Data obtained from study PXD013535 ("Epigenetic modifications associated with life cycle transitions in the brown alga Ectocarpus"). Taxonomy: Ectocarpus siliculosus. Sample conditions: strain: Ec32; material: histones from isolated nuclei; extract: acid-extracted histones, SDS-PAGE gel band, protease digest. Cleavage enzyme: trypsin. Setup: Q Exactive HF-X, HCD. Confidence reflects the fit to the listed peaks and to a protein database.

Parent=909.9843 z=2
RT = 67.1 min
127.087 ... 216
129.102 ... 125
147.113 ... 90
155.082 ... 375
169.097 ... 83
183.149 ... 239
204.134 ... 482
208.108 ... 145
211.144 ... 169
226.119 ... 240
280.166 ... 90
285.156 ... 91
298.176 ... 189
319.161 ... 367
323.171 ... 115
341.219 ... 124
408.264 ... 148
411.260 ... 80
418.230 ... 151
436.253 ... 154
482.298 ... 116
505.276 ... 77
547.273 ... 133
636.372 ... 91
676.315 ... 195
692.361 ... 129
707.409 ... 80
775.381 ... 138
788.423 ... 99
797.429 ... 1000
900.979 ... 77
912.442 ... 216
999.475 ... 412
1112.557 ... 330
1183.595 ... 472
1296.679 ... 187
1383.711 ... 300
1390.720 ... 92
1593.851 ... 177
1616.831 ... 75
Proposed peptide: GPAPLSLALSHVEEVDGK (high, 99%)
Molecular formula: C80H131N21O27; Theoretical neutral mass: 1817.9523 Da; Bond coverage: 16 of 17; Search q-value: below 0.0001; Species: Ectocarpus siliculosus; Precursor neutral mass: 1817.954 Da
Assignments:
ion	m/z
a2	127.087
y1-H2O	129.102
y1	147.113
b2	155.082
internal-PA	169.097
internal-PL-CO	183.149
y2	204.134
b3-H2O	208.108
internal-PL	211.144
b3	226.119
internal-PLS-H2O	280.166
internal-PLS	298.176
y3	319.161
b4	323.171
internal-PLSL	411.260
y4	418.230
b5	436.253
internal-PLSLA	482.298
b6-H2O	505.276
y5	547.273
b7	636.372
y6	676.315
y13^2+	692.361
b8	707.409
y7	775.381
y15-H2O^2+	788.423
y15^2+	797.429
precursor-H2O^2+	900.979
y8	912.442
y9	999.475
y10	1112.557
y11	1183.595
y12	1296.679
y13	1383.711
y15	1593.851